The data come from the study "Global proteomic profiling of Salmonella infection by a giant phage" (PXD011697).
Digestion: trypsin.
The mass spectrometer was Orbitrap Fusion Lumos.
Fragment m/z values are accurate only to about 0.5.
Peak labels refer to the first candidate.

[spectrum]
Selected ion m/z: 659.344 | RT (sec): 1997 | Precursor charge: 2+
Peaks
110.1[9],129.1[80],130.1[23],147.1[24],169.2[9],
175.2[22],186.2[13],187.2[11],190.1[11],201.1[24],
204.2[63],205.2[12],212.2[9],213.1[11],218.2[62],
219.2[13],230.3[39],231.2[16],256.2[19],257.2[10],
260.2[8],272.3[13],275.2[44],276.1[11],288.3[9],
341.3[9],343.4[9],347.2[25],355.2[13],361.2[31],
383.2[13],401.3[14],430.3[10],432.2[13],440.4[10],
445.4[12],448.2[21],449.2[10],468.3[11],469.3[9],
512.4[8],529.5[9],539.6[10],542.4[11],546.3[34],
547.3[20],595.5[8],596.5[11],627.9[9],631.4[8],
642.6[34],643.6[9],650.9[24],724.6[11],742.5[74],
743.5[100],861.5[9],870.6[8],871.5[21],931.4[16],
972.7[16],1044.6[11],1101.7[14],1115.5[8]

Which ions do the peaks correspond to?
- y1, 147.1
- y2, 204.2
- y3, 275.2
- y5, 445.4
- y6, 546.3
- y8, 742.5
- y9, 870.6
- b2, 218.2
- b3, 347.2
- b4, 448.2
- y1-H2O, 129.1
- y2-H2O, 186.2
- a2, 190.1

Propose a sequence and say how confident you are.
GC[Carbamidomethyl]ETKPVTGLAGK - 99%